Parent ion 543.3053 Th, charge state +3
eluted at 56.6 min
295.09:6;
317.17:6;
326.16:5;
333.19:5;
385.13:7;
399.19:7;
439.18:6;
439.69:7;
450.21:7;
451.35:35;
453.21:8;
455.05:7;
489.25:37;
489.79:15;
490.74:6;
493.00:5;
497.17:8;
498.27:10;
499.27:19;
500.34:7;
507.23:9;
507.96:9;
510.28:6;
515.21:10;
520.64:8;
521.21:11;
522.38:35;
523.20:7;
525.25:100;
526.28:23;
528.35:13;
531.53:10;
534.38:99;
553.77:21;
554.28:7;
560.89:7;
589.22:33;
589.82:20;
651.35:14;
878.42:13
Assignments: y1 +K(+304.21) = 451.35, y2 +A = 522.38, y3 +E = 651.35, y3 2+ = 326.16, y6 2+ +DEV = 498.27, b5 = 878.42, b5 2+ = 439.69, b6 2+ +V = 489.25, b8 2+ +EA = 589.22, y2 13C = 523.20
First choice: (+304.21)-TVEDEVEAK(+304.21), probability 0.99
Molecular formula: C58[13C]14H120N12[15N]4O25; Calculated mass: 1626.8962 Da; Mass error: -1.3 ppm; Intensity explained: 30%; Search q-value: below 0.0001; Protein: Putative integral membrane transporter (KY5_1716c, A0A291Q5M6); Organism: Streptomyces formicae; Precursor neutral mass: 1626.894 Da; Order not shown by the fragments: T1-E3, D4-E5

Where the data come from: Origin (species): Streptomyces formicae. Sample details: material: whole-cell biomass; medium: SFM agar; time: 5 days growth. Peptides were produced with trypsin as the protease. How were the spectra acquired? On Orbitrap Eclipse, using CID. Low-resolution MS/MS; allow 0.5 m/z on fragment masses.